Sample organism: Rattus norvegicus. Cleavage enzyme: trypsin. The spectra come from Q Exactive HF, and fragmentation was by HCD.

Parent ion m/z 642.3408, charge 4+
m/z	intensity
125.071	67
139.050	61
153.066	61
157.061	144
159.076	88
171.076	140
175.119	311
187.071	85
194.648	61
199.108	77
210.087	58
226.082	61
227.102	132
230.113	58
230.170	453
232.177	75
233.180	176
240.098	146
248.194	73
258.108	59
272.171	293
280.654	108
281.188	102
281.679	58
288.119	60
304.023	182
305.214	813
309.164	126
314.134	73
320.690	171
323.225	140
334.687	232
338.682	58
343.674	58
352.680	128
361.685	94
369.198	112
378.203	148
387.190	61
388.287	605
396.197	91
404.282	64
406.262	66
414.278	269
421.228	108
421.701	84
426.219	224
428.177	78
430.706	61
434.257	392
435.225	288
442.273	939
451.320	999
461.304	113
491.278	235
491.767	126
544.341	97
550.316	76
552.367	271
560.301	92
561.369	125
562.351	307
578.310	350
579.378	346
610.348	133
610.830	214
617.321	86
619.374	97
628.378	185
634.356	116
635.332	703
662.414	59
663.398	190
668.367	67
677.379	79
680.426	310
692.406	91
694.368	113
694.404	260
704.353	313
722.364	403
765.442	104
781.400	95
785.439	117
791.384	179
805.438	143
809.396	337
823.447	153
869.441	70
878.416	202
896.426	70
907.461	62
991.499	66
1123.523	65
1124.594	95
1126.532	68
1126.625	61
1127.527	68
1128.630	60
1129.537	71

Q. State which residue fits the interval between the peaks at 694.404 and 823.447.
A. The gap amounts to 129.043; the matching residue is glutamate (E) at residue mass 129.043.

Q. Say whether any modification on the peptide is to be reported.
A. Modified: yes (a TMTpro tag on the N-terminus, a TMTpro tag on K12 and a TMTpro tag on K16).

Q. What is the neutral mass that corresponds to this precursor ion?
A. First m/z − 1.00728, then × 4: 2565.334 Da.

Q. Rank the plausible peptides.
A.
1. (tmtpro)-EGSGSSSTGEQK(tmtpro)EDQK(tmtpro) (0.99)

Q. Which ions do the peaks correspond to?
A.
  451.320 y1
  305.214 intact tag
  635.332 b4
  722.364 b5
  434.257 b1
  578.310 b3
  579.378 y2
  809.396 b6
  704.353 b5-H2O
  562.351 y2-NH3
  694.404 y3
  491.278 b2
  878.416 b7-H2O
  628.378 y5 2+
  791.384 b6-H2O
  823.447 y4
  805.438 y4-H2O
  561.369 y2-H2O
  785.439 y8 2+
  694.368 a5
  619.374 y5-H2O 2+
  781.400 a6
  560.301 b3-H2O
  692.406 y6 2+
  617.321 b4-H2O
  677.379 y3-NH3
  550.316 a3
  896.426 b7
  406.262 a1
  288.119 internal TGE
  281.679 y2-NH3 2+

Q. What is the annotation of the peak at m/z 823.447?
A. The peak at m/z 823.447 is assigned to y4, which represents the last 4 residues (EDQK), charge 1+.